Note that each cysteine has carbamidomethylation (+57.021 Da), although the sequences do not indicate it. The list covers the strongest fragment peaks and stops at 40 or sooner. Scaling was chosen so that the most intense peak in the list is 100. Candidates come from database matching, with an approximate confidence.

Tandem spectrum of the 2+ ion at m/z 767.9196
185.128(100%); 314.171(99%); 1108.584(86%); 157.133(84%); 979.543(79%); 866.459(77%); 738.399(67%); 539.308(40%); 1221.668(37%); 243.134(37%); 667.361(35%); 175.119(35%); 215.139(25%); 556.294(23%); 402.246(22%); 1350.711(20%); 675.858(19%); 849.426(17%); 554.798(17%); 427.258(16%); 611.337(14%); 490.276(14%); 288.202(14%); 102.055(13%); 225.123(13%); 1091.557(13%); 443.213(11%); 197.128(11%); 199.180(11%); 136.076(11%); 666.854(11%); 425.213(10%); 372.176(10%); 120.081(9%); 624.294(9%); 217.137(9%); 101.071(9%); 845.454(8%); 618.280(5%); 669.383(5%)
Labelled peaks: 175.119: y1 +R, 288.202: y2 +L, 402.246: y3 +N, 539.308: y4 +H, 667.361: y5 +Q, 738.399: y6 +A, 866.459: y7 +Q, 979.543: y8 +L, 490.276: y8(2+), 1108.584: y9 +E, 554.798: y9(2+), 1221.668: y10 +I, 611.337: y10(2+), 1350.711: y11 +E, 675.858: y11(2+), 185.128: b2 +AL, 314.171: b3 +E, 427.258: b4 +I, 556.294: b5 +E, 669.383: b6 +L, 849.426: y7-NH3, 1091.557: y9-NH3, 666.854: y11-H2O(2+), 157.133: a2, 215.139: internal-LE-CO, 225.123: internal-LE-H2O, 243.134: internal-LE, 372.176: internal-EIE, 101.071: immonium Q, 102.055: immonium E
Proposed peptide: ALEIELQAQHNLR (confident)
Formula: C66H111N21O21; Precursor error: -1.1 ppm; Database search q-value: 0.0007; Specificity: one end was not made by the enzyme

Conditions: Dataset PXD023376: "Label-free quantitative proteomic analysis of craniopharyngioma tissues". The material is from Homo sapiens. Proteins were digested with trypsin. Fragment spectra were generated by HCD and measured on Q Exactive Plus.